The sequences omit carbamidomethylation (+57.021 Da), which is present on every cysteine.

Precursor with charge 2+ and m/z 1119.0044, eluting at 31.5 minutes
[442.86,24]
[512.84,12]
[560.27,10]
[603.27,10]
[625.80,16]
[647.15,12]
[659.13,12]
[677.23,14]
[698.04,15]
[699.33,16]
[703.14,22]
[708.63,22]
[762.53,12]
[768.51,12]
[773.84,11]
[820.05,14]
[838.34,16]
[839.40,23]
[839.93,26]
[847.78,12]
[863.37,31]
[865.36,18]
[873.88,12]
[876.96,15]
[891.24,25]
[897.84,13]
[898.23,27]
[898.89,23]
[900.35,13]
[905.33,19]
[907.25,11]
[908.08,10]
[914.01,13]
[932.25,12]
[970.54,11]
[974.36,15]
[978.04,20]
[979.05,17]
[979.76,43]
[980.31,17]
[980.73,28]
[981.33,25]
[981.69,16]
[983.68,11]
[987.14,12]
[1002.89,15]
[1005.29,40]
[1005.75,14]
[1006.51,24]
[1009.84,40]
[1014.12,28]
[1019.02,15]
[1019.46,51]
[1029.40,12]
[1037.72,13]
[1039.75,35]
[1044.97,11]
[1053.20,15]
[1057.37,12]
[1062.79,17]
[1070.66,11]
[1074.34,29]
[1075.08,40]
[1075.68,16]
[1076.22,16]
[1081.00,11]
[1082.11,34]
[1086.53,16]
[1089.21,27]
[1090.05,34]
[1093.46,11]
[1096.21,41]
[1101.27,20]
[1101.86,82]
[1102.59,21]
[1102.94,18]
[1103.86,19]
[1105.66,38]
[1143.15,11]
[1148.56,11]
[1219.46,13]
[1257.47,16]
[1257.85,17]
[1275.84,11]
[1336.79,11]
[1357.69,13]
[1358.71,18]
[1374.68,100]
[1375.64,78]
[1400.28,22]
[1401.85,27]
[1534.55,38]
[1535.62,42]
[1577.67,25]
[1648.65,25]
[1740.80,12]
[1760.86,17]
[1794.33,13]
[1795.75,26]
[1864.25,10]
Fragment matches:
1374.68,y12
1534.55,y13
898.23,y15(2+)
1019.46,y17(2+)
863.37,b7
1257.47,b10
1401.85,b12
1357.69,y12-NH3
1102.59,b9-H2O
1375.64,y12+i
1535.62,y13+i
Ranking:
  AENKFLCPCHGSQYNAQGR	90%
Mods: only the fixed ones
Calculated mass: 2235.9902 Da
Mass error: +1.8 ppm
Matched intensity: 21%
Cleavages seen: 6 of 18
Order not fixed by the main ion series: A1-E2, N3-K4, F5-L6, P8-H10, G11-S12, Q13-R19

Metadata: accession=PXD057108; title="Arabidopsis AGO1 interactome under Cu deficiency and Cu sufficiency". The origin of the sample is Arabidopsis thaliana. Sample conditions: strain: Col-0; material: seedlings; time: 12 days growth; extract: Strep-Tactin affinity purification of TST-AGO1 complexes. Proteins were cut into peptides with trypsin. The measurements used Orbitrap Fusion as the mass spectrometer and CID for fragmentation. The fragment scans are low resolution (about ±0.5 m/z).